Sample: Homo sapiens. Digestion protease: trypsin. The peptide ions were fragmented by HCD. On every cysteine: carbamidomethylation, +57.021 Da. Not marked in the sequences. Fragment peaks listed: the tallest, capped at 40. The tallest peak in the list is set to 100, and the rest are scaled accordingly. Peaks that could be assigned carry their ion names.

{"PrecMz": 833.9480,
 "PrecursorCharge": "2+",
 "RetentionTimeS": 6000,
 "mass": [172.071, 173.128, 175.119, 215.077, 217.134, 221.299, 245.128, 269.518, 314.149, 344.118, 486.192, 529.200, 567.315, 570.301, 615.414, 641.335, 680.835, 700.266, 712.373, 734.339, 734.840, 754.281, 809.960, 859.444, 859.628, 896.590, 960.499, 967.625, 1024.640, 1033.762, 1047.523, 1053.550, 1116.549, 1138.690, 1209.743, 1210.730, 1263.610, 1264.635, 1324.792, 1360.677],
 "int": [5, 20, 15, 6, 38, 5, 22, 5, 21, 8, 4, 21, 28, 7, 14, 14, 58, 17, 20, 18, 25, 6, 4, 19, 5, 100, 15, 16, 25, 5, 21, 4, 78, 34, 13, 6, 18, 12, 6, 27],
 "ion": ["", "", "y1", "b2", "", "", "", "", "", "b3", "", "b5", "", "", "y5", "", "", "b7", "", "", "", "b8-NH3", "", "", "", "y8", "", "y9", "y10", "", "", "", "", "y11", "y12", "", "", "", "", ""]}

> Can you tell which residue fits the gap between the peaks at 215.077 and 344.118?
gap=129.041; residue=glutamate (E); residue mass=129.043

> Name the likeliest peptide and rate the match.
[+43.0058]-GNENANGAPAITLLIR [almost certain]

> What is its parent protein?
FACT complex subunit SPT16 (SUPT16H, Q9Y5B9), residues 93 to 108.

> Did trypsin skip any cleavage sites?
Count: 0.

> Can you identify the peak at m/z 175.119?
The ion y1 gives the peak at m/z 175.119; it corresponds to the last residue (R), charge 1+.